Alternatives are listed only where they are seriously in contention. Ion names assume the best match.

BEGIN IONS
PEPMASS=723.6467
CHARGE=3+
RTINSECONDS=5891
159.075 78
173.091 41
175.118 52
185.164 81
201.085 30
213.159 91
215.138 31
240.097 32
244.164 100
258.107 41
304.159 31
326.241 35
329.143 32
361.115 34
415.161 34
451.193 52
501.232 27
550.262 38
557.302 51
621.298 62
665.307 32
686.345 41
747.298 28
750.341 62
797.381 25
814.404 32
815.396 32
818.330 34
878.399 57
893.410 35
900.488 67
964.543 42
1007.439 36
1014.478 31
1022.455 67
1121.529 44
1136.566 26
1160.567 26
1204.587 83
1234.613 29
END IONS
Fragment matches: 173.09: b2, 175.12: y1, 304.16: y2, 329.14: internal AQE, 361.12: internal C[Carbamidomethyl]AE, 451.19: y3, 501.23: b5, 550.26: y4, 557.30: y5-CH4SO, 621.30: y5, 686.35: y6-CH4SO, 747.30: b7, 750.34: y6, 814.40: y7-CH4SO, 818.33: b8, 878.40: y7, 1007.44: y8, 1014.48: y9-CH4SO
Proposed peptide: TAQEAMDALC[Carbamidomethyl]AEQEAVM[Oxidation]ER (near certain, 99%)
Calculated monoisotopic mass: 2167.9184 Da
Precursor error: -0.1 ppm
Intensity explained: 41%
Observed mass: 2167.918 Da
Peptide ends: one end was not made by the enzyme
Order not shown by the fragments: T1-A2, Q3-A5, M6-D7, L9-A11

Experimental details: The digest was prepared with trypsin. The measurements were made on Q Exactive.